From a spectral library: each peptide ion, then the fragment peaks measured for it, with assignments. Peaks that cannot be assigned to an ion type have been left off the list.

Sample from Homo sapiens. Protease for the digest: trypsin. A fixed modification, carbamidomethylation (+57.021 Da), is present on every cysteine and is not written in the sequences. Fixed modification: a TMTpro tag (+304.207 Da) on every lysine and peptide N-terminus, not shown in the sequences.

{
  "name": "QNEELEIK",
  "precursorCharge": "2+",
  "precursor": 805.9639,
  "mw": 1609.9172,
  "peaks": [[305.2144, 39, "intact tag"], [355.1248, 3, "int(NEE-H2O)"], [373.1342, 10, "int(NEE)"], [405.2780, 26, "a1"], [433.2730, 54, "b1"], [451.3203, 100, "y1"], [486.2170, 7, "int(NEEL)"], [519.3191, 8, "a2"], [547.3164, 25, "b2"], [564.4047, 57, "y2"], [648.3657, 13, "a3"], [675.4325, 10, "y3-H2O"], [676.3574, 37, "b3"], [693.4464, 35, "y3"], [890.4873, 11, "a5"], [918.4857, 38, "b5"], [935.5726, 14, "y5"], [1019.5261, 10, "a6"], [1047.5278, 96, "b6"], [1064.6094, 9, "y6"], [1132.6136, 5, "a7"], [1160.6129, 27, "b7"], [1178.6552, 18, "y7"]]
}
P(correct): 99%